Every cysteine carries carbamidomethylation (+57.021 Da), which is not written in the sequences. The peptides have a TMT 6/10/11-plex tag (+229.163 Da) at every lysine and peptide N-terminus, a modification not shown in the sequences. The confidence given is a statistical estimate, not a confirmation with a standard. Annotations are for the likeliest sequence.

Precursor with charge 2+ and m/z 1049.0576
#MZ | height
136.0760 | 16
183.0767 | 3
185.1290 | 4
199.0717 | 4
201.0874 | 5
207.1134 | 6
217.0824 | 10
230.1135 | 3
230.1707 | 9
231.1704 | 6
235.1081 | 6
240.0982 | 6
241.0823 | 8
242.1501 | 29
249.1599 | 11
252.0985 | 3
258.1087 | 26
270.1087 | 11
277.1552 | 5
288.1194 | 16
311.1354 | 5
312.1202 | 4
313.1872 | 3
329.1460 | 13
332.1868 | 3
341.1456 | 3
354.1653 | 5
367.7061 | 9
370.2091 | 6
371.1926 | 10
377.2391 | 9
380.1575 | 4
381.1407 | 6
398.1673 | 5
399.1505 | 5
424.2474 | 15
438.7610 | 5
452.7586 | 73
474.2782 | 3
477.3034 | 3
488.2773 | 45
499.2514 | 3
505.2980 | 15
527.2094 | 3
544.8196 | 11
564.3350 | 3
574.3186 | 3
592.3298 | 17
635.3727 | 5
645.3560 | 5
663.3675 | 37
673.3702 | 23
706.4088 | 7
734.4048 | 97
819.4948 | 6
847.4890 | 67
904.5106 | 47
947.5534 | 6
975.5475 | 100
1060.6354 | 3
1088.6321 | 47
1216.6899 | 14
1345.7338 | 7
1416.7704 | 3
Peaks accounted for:
- 231.1704: y2
- 377.2391: b1
- 505.2980: b2
- 592.3298: b3
- 663.3675: b4
- 734.4048: b5
- 847.4890: b6
- 904.5106: b7
- 975.5475: b8
- 1088.6321: b9
- 1216.6899: b10
- 1345.7338: b11
- 1416.7704: b12
- 574.3186: b3-H2O
- 645.3560: b4-H2O
- 477.3034: a2
- 564.3350: a3
- 635.3727: a4
- 706.4088: a5
- 819.4948: a6
- 947.5534: a8
- 1060.6354: a9
- 183.0767: internal EA-H2O
- 185.1290: internal AI
- 199.0717: internal SE-H2O
- 201.0874: internal EA
- 207.1134: internal AY-CO
- 217.0824: internal SE
- 230.1135: internal SAA
- 235.1081: internal AY
- 240.0982: internal QE-H2O
- 242.1501: internal LQ
- 249.1599: internal YL-CO
- 258.1087: internal QE
- 270.1087: internal EAS-H2O
- 277.1552: internal YL
- 288.1194: internal EAS
- 311.1354: internal QEA-H2O
- 313.1872: internal ALQ
- 329.1460: internal QEA
- 370.2091: internal GALQ
- 371.1926: internal LQE
- 136.0760: Y immonium
- 230.1707: whole tag
Rank 1: FQSAAIGALQEASEAYLV (0.99)
Mods: only the fixed ones
Formula: C92[13C]4H150N21[15N]O30
Calculated monoisotopic mass: 2096.0993 Da
Precursor mass error: +0.7 ppm
Intensity explained: 75%
Bond coverage: 13 of 17
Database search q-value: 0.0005
Observed mass: 2096.101 Da

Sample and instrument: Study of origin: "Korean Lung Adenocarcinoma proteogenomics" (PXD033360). The biological source of the sample is Homo sapiens. Conditions of this sample: material: lung tissue; clinical group: never-smoker lung adenocarcinoma without EGFR or ALK alteration; extract: tryptic peptides, high-pH reversed-phase fraction, global proteome; fraction: 22. The sample was digested using trypsin. Which instrument and fragmentation? Q Exactive and HCD.